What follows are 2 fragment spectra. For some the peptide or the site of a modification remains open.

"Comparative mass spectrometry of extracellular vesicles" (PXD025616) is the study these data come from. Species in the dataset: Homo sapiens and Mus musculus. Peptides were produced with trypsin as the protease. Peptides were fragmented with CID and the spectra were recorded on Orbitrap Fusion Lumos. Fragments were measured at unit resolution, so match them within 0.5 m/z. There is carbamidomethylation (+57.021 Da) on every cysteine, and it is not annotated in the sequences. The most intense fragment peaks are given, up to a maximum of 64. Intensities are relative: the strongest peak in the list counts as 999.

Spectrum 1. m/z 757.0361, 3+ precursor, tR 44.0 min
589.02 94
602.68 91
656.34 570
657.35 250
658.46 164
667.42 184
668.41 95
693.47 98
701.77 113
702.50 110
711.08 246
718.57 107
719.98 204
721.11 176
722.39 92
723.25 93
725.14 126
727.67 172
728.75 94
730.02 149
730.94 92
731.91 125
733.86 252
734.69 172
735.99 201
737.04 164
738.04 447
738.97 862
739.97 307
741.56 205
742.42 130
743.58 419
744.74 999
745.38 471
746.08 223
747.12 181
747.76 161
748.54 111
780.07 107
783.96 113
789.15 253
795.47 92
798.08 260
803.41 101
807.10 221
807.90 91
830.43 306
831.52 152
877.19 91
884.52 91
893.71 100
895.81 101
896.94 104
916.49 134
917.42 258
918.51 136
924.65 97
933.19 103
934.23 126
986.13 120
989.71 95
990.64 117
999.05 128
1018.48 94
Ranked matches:
1. PSLWDRFSSSSTSSSPSSLPR picked at isotope +1, probability 80%
Precursor neutral mass: 2268.086 Da (M+1 peak)
Marked peaks:
y6: 656.34
y6 13C: 657.35
b13(2+): 719.98
y7: 743.58
b15(2+): 807.10
y8: 830.43
y8 13C: 831.52
y9: 917.42
y9 13C: 918.51
y18(2+): 986.13
b19(2+): 999.05
y10: 1018.48

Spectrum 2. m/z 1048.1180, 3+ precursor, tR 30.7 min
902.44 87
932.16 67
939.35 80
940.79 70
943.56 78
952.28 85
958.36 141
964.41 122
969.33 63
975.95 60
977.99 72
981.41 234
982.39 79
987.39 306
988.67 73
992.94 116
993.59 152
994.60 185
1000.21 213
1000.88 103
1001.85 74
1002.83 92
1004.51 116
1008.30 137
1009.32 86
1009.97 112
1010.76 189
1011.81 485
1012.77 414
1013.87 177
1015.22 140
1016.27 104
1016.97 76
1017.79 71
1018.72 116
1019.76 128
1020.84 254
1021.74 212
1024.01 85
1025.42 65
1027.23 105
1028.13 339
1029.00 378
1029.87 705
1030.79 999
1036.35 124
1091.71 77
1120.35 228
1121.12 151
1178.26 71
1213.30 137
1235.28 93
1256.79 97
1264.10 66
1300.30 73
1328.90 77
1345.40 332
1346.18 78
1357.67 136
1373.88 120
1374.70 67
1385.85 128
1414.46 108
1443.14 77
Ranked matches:
1. SGGGGGGGGSSWGGRSNSGPYR(+28.03)GGYGGGGGYGGSSF, probability 20%
2. SGGGGGGGGSSWGGR(+28.03)SNSGPYRGGYGGGGGYGGSSF, probability 15%
Too few site-determining ions to place the modification firmly.
Precursor neutral mass: 3141.332 Da
Marked peaks, taking the likeliest candidate:
y11: 902.44
y23(2+): 1091.71
y24(2+): 1120.35
b27(2+): 1178.26
y25(2+): 1213.30
b29(2+): 1235.28
y26(2+): 1256.79
y27(2+): 1300.30
b31(2+): 1345.40
b32(2+): 1373.88
y30(2+): 1385.85
y31(2+): 1414.46